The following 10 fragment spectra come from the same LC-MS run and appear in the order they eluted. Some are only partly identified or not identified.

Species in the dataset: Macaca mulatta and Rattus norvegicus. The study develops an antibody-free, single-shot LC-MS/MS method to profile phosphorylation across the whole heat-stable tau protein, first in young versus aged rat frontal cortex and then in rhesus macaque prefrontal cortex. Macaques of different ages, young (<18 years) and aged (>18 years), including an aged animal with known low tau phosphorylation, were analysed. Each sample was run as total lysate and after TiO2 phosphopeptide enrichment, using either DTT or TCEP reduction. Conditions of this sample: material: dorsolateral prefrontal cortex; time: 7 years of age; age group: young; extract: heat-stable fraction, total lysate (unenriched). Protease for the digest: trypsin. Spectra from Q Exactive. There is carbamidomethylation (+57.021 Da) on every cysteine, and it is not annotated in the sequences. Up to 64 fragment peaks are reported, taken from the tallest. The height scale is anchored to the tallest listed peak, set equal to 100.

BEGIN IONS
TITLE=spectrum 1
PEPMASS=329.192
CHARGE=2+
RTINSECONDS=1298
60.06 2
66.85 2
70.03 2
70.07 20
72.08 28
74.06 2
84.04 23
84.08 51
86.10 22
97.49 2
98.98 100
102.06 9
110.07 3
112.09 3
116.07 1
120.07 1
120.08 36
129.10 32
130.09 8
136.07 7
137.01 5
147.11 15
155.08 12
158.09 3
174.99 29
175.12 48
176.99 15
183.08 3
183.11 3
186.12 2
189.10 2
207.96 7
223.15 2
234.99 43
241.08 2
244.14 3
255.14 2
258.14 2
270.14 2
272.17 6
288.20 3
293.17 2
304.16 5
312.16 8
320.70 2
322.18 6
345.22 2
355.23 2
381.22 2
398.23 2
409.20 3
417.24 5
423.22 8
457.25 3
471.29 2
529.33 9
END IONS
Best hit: no reliable match

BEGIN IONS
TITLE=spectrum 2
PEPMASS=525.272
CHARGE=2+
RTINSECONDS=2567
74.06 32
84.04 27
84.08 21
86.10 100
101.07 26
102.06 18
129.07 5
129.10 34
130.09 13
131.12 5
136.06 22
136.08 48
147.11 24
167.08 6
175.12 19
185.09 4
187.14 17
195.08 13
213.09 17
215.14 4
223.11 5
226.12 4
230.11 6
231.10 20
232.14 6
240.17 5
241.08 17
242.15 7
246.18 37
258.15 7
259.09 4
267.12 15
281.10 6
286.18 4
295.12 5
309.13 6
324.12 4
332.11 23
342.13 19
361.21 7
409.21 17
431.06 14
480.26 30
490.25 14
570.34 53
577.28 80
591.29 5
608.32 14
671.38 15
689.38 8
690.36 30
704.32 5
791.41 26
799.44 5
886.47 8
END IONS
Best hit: YSQTPQIGR
Conf.: 95%
Modifications: none | Share of listed intensity explained: 35%
Matched peaks: 175.12 -> y1 | 232.14 -> y2 | 570.34 -> y5 | 671.38 -> y6 | 799.44 -> y7 | 886.47 -> y8 | 223.11 -> a2 | 74.06 -> imm. T | 84.04 -> imm. Q-NH3 | 86.10 -> imm. L/I | 101.07 -> imm. Q | 136.08 -> imm. Y

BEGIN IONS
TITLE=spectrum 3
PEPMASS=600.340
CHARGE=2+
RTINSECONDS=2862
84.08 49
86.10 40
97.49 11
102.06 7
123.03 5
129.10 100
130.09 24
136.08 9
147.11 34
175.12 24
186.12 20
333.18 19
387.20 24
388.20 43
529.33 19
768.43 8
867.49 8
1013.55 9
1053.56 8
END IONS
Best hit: no peptide assigned

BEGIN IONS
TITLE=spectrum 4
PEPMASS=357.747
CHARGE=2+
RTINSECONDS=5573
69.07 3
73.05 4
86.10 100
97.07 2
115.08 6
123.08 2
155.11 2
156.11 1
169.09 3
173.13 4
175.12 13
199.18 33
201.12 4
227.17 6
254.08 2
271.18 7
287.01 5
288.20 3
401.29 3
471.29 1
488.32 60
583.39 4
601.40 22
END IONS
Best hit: no confident match

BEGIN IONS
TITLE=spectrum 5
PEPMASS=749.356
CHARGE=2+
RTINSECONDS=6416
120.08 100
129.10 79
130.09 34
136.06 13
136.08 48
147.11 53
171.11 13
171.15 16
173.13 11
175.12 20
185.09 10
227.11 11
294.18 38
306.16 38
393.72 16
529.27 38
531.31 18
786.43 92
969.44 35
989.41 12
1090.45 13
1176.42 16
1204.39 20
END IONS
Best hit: unidentified

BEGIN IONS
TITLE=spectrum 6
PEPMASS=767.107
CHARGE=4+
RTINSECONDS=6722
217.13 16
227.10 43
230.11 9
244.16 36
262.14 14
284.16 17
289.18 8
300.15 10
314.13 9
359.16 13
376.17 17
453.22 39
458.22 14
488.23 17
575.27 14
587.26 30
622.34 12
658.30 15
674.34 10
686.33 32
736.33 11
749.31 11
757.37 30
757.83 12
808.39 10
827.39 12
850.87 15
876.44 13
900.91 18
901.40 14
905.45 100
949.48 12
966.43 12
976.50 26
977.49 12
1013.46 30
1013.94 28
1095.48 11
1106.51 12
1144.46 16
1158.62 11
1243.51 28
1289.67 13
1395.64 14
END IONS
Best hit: no reliable match

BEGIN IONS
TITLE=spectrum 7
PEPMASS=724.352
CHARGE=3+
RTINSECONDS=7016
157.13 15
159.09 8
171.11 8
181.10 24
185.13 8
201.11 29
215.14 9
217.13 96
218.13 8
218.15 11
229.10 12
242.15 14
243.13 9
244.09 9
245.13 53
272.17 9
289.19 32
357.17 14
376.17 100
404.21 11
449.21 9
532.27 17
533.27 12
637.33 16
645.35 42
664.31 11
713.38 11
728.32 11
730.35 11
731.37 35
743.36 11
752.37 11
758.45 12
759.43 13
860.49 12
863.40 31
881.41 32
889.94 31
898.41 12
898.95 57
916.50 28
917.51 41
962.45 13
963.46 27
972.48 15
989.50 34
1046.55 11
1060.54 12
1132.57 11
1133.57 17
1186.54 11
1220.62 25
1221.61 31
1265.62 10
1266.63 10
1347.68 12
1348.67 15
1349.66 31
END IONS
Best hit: no reliable match

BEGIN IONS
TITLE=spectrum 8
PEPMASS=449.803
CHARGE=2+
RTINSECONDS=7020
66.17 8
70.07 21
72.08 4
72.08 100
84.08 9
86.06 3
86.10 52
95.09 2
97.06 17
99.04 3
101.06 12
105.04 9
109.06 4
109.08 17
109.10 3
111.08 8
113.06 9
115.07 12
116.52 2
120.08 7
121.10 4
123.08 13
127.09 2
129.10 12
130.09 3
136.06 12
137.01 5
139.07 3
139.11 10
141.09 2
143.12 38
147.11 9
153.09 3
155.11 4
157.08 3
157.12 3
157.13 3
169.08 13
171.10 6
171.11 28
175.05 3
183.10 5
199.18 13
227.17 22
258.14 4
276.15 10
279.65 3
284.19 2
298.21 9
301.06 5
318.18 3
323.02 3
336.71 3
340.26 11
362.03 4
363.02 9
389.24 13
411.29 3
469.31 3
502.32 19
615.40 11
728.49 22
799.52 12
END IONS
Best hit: VALLLLEK
Conf.: 98%
Modifications: none | Share of listed intensity explained: 60%
Matched peaks: 147.11 -> y1 | 276.15 -> y2 | 389.24 -> y3 | 502.32 -> y4 | 615.40 -> y5 | 728.49 -> y6 | 799.52 -> y7 | 171.11 -> b2 | 284.19 -> b3 | 129.10 -> y1-H2O | 130.09 -> y1-NH3 | 258.14 -> y2-H2O | 143.12 -> a2 | 199.18 -> LL-CO internal | 227.17 -> LL internal | 298.21 -> ALL internal | 340.26 -> LLL internal | 411.29 -> ALLL internal | 72.08 -> imm. V | 84.08 -> imm. K-NH3 | 86.10 -> imm. L/I

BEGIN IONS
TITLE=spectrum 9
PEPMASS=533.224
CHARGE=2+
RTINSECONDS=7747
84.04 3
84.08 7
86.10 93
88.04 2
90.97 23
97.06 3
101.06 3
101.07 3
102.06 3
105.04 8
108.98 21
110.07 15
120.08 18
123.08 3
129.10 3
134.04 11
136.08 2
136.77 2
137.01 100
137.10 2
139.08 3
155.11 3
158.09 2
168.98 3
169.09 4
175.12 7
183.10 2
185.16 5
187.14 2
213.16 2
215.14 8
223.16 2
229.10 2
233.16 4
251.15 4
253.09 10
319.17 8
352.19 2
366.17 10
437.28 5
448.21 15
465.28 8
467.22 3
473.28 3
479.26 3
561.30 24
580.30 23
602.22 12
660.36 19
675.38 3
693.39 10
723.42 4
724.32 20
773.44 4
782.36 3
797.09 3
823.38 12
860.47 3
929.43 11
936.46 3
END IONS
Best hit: unidentified

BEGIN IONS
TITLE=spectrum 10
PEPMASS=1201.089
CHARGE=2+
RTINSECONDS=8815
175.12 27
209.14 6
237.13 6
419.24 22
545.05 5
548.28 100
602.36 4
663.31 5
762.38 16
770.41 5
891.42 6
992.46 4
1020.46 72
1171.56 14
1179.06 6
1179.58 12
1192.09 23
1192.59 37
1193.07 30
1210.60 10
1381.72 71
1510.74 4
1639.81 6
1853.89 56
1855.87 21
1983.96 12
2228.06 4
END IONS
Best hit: unassigned